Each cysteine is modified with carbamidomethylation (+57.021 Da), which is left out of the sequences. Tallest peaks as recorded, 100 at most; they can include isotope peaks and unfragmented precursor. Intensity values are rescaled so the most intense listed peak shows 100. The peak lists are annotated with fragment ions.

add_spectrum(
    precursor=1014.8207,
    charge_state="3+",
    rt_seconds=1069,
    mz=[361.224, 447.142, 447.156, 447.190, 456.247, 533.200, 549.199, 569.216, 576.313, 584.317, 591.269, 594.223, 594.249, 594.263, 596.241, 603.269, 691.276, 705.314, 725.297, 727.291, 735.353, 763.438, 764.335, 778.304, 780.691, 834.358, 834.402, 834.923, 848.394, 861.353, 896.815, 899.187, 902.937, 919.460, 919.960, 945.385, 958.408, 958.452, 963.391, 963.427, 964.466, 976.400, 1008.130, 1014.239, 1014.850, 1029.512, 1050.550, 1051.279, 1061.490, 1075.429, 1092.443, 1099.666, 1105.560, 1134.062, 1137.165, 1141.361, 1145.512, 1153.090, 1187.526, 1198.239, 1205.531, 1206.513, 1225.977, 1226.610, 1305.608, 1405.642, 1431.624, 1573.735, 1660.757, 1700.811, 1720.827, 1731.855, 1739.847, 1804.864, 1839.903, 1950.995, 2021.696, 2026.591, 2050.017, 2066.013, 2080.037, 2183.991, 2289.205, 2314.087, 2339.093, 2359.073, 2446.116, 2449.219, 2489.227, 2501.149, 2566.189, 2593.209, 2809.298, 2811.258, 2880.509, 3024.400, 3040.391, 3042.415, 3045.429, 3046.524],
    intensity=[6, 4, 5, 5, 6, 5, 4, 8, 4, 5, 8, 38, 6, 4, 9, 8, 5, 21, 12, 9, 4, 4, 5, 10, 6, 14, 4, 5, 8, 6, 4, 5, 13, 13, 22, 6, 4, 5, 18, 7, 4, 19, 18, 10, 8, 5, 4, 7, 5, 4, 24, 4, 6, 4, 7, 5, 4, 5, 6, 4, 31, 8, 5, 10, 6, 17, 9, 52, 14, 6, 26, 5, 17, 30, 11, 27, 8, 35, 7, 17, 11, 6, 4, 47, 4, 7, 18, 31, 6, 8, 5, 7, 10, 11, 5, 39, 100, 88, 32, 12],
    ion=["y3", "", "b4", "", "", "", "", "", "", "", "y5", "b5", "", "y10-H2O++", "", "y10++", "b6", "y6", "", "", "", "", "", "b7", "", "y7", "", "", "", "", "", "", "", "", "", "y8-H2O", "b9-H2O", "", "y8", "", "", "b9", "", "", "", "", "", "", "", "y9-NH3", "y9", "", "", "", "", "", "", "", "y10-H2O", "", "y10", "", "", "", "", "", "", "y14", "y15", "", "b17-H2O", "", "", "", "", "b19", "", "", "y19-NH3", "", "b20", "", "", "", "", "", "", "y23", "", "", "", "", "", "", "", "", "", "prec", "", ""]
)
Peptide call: N(deam)AEMFPSPTPPLVSPTAVIEEENDDSVR, 95%
Modifications: deamidation on N1; Theoretical neutral mass: 3041.4176 Da; Error: +7.5 ppm; Explained intensity: 38%; Protein: Protein SRL3 (SRL3, P36167); Location: 92-119; Organism: Saccharomyces cerevisiae; Measured neutral mass: 3041.440 Da

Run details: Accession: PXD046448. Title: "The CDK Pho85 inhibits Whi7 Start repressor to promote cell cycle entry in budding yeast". The sample derives from Saccharomyces cerevisiae. Conditions of this sample: genotype: wild type. The digestion used trypsin.